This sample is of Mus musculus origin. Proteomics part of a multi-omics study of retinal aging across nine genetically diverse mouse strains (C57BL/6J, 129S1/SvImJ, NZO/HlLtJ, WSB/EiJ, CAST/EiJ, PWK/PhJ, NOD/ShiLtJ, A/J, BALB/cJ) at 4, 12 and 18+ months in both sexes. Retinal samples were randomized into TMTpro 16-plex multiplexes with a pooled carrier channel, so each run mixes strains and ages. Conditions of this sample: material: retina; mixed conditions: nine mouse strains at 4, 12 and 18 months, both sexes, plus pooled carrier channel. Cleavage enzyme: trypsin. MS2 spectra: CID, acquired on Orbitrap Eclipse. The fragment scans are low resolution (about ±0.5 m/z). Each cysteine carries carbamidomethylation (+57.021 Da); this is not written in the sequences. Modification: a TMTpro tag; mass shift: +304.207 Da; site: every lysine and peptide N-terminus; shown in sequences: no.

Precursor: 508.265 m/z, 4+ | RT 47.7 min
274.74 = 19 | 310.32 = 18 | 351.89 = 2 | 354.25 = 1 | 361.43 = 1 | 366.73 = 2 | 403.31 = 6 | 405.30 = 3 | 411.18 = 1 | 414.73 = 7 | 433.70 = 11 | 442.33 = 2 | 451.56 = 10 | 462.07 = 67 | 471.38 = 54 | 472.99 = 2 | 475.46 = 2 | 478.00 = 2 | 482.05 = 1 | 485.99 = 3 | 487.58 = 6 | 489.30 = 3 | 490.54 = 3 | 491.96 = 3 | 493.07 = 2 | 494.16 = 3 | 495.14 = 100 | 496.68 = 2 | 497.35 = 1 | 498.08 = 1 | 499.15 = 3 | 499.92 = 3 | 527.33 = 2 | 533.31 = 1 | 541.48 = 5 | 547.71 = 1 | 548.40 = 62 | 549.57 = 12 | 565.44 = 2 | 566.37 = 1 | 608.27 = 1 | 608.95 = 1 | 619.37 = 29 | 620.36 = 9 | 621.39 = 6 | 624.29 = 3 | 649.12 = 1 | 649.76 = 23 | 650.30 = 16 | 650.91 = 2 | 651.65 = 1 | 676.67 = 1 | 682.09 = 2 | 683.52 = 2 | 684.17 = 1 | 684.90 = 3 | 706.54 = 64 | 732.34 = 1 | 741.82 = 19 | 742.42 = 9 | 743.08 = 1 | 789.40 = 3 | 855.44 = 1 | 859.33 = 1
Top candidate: HHNQPYCGIAPYIR
ID confidence: 0.99
Molecular formula: C85[13C]7H137N25[15N]2O23S; Calculated monoisotopic mass: 2029.0277 Da; Share of listed intensity explained: 68%; Bonds covered: 5 of 13
Peak assignments:
274.74 = 19 (y(4)++) | 310.32 = 18 (y(5)++) | 351.89 = 2 (n/a) | 354.25 = 1 (n/a) | 361.43 = 1 (n/a) | 366.73 = 2 (n/a) | 403.31 = 6 (n/a) | 405.30 = 3 (n/a) | 411.18 = 1 (n/a) | 414.73 = 7 (n/a) | 433.70 = 11 (b(8)+++) | 442.33 = 2 (n/a) | 451.56 = 10 (n/a) | 462.07 = 67 (n/a) | 471.38 = 54 (b(9)+++) | 472.99 = 2 (n/a) | 475.46 = 2 (n/a) | 478.00 = 2 (n/a) | 482.05 = 1 (n/a) | 485.99 = 3 (n/a) | 487.58 = 6 (n/a) | 489.30 = 3 (n/a) | 490.54 = 3 (n/a) | 491.96 = 3 (n/a) | 493.07 = 2 (n/a) | 494.16 = 3 (n/a) | 495.14 = 100 (b(10)+++) | 496.68 = 2 (n/a) | 497.35 = 1 (n/a) | 498.08 = 1 (n/a) | 499.15 = 3 (n/a) | 499.92 = 3 (n/a) | 527.33 = 2 (n/a) | 533.31 = 1 (n/a) | 541.48 = 5 (b(6)++) | 547.71 = 1 (n/a) | 548.40 = 62 (y(4)+) | 549.57 = 12 (y(4)+ M+1) | 565.44 = 2 (n/a) | 566.37 = 1 (n/a) | 608.27 = 1 (n/a) | 608.95 = 1 (n/a) | 619.37 = 29 (y(5)+) | 620.36 = 9 (y(5)+ M+1) | 621.39 = 6 (n/a) | 624.29 = 3 (n/a) | 649.12 = 1 (n/a) | 649.76 = 23 (b(8)++) | 650.30 = 16 (n/a) | 650.91 = 2 (n/a) | 651.65 = 1 (n/a) | 676.67 = 1 (n/a) | 682.09 = 2 (n/a) | 683.52 = 2 (n/a) | 684.17 = 1 (n/a) | 684.90 = 3 (n/a) | 706.54 = 64 (b(9)++) | 732.34 = 1 (n/a) | 741.82 = 19 (b(10)++) | 742.42 = 9 (n/a) | 743.08 = 1 (n/a) | 789.40 = 3 (y(7)+) | 855.44 = 1 (n/a) | 859.33 = 1 (n/a)